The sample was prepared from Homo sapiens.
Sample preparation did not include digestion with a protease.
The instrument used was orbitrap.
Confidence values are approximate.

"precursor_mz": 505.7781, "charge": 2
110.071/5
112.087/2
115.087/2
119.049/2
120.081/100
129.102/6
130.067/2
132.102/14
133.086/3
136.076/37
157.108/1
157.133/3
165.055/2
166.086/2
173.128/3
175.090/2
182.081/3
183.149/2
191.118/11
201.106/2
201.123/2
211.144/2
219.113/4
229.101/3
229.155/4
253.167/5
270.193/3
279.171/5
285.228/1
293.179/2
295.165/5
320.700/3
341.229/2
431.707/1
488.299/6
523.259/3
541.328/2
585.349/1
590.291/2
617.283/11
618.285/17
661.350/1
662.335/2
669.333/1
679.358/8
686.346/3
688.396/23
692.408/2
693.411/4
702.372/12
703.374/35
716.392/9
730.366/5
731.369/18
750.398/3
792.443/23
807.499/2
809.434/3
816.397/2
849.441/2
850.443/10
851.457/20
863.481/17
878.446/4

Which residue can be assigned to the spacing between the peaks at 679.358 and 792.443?
The difference is 113.085, which corresponds to leucine or isoleucine (L/I), residue mass 113.084.

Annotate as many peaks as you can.
- 132.102: y1 +L
- 295.165: y2 +Y
- 523.259: y4 +PM
- 679.358: y5 +R
- 792.443: y6 +I
- 863.481: y7 +A
- 219.113: b2 +FA
- 488.299: b4 +IR
- 585.349: b5 +P
- 293.179: b5^2
- 716.392: b6 +M
- 662.335: y5-17
- 191.118: a2
- 688.396: a6
- 201.106: int PM-28
- 229.101: int PM
- 270.193: int IR
- 341.229: int AIR
- 112.087: Imm-R-17
- 120.081: Imm-F
- 136.076: Imm-Y

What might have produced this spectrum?
- FAIRPMYL, probability 99%

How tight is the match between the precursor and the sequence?
Error -0.3 ppm vs. calculated m/z 505.7782.